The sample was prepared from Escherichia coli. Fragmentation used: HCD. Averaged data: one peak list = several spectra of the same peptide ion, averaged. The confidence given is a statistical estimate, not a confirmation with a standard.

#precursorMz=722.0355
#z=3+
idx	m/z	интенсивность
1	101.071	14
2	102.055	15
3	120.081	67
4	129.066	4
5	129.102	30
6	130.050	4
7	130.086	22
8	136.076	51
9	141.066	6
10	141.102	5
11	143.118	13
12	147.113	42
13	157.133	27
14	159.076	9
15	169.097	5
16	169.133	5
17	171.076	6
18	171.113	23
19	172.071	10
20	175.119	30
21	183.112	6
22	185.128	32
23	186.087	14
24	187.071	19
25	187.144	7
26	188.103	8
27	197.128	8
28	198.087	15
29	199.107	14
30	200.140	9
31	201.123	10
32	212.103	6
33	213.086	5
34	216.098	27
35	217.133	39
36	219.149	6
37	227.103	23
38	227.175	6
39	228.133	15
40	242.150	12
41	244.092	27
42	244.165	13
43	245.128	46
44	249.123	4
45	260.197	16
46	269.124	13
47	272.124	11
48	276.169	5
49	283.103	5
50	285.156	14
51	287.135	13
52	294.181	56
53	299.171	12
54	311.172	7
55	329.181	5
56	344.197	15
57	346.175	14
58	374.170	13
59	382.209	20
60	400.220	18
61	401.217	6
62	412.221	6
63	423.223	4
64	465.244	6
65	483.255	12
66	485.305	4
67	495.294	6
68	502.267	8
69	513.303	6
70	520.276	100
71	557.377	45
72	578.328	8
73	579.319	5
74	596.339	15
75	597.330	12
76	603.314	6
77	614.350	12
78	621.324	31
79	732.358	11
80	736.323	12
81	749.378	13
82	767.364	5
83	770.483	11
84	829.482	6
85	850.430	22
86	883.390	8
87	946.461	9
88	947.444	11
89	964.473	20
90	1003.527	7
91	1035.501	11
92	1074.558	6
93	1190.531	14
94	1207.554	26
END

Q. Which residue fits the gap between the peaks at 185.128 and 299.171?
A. The gap amounts to 114.043; the matching residue is asparagine (N) at residue mass 114.043.

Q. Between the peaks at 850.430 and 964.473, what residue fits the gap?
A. For a gap of 114.043, the match is asparagine (N), with residue mass 114.043.

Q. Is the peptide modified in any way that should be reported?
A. None.

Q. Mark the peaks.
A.
147.113  y1
294.181  y2
423.223  y3
520.276  y4
621.324  y5
749.378  y6
850.430  y7
964.473  y8
1035.501  y9
1207.554  y11
185.128  b2
299.171  b3
400.220  b4
513.303  b5
614.350  b6
129.102  y1-H2O
130.086  y1-NH3
276.169  y2-H2O
502.267  y4-H2O
603.314  y5-H2O
732.358  y6-NH3
946.461  y8-H2O
947.444  y8-NH3
1190.531  y11-NH3
767.364  y14-NH3++
382.209  b4-H2O
495.294  b5-H2O
596.339  b6-H2O
157.133  a2
485.305  a5
159.076  int(DA-CO)
171.113  int(TP-CO)
186.087  int(AN)
187.071  int(DA)
188.103  int(NT-CO)
198.087  int(NT-H2O)
199.107  int(TP)
216.098  int(NT)
217.133  int(PF-CO)
227.103  int(PE)
244.092  int(GDA)
245.128  int(PF)
269.124  int(ANT-H2O)
272.124  int(VGD)
287.135  int(ANT)
311.172  int(NTL-H2O)
329.181  int(NTL)
344.197  int(PFV)
346.175  int(TPF)
374.170  int(PEF)
401.217  int(PFVG)
101.071  immonium Q
102.055  immonium E
120.081  immonium F

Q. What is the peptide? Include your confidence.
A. IANTLTPFVGDANTQTPEFK
Posterior probability: 0.99